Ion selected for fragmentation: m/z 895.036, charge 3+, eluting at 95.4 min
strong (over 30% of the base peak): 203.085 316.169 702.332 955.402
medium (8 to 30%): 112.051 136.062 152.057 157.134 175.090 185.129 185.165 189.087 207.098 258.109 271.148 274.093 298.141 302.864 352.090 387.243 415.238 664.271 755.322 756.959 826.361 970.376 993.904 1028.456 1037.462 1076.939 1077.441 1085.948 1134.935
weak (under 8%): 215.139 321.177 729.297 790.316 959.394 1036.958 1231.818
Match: AMIVPSS[+79.9663]PSKT[+79.9663]PEEVST[+79.9663]PAEEEK
Confidence: 35%
Competing matches: AMIVPSS[+79.9663]PSKT[+79.9663]PEEVS[+79.9663]TPAEEEK (25%); AMIVPSS[+79.9663]PS[+79.9663]KTPEEVST[+79.9663]PAEEEK (15%); AMIVPSS[+79.9663]PS[+79.9663]KTPEEVS[+79.9663]TPAEEEK (10%)
Precursor neutral mass: 2682.086 Da
Interpreted peaks, assuming the first: 175.090 is a2 | 203.085 is b2 | 298.141 is internal PAE | 316.169 is b3 | 352.090 is internal PSS[+79.9663] | 387.243 is a4 | 415.238 is b4 | 664.271 is y11^2+ | 702.332 is y6 | 959.394 is y16^2+ | 970.376 is y8 | 993.904 is y17-H3PO4^2+ | 1085.948 is y19-H3PO4^2+ | 1134.935 is y19^2+

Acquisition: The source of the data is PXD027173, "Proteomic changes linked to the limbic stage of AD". The specimen is from Homo sapiens. Sample details: material: brain tissue, entorhinal cortex; clinical group: Alzheimer's disease (Braak stage III-IV); extract: Fe(III)-IMAC phosphopeptide enrichment. Digest: trypsin. Instrument used: Q Exactive HF. Fragmentation used: HCD.